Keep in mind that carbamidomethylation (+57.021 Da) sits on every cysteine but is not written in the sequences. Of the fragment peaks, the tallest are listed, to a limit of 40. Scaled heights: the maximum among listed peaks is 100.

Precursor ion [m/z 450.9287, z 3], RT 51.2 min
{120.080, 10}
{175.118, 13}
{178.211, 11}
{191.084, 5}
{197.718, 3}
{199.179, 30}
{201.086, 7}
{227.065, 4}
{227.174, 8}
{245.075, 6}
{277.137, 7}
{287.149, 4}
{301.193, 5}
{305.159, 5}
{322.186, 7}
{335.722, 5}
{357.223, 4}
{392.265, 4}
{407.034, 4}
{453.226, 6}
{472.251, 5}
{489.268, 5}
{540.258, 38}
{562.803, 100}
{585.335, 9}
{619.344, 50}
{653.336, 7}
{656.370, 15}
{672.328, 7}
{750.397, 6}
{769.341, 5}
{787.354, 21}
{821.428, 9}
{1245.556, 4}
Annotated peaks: 175.12 is y1 +R; 322.19 is y2 +F; 453.23 is y3 +M; 540.26 is y4 +S; 653.34 is y5 +I; 750.40 is y6 +P; 821.43 is y7 +A; 489.27 is y8++ +R; 562.80 is y9++ +F; 619.34 is y10++ +L; 227.17 is b2 +LL; 301.19 is b5++ +FRA; 305.16 is y2-NH3; 199.18 is a2; 120.08 is Imm-F
Possible identities:
1. LLFRAPISMFR - 0.99
Modified residues: none
Elemental formula: C64H103N17O13S
Calculated monoisotopic mass: 1349.7642 Da
Precursor error: +0.1 ppm
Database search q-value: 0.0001
From protein: Deazaflavin-dependent nitroreductase family protein (MSMEI_1937, I7FI08)
Neutral mass: 1349.764 Da

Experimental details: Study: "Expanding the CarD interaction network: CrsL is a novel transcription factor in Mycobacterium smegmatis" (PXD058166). The biological material was derived from Mycolicibacterium smegmatis. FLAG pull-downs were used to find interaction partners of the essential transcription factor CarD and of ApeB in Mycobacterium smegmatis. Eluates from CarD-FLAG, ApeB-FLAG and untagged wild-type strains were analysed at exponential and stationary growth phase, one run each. The enzyme used for digestion was trypsin. Acquisition: HCD on Orbitrap Fusion Lumos.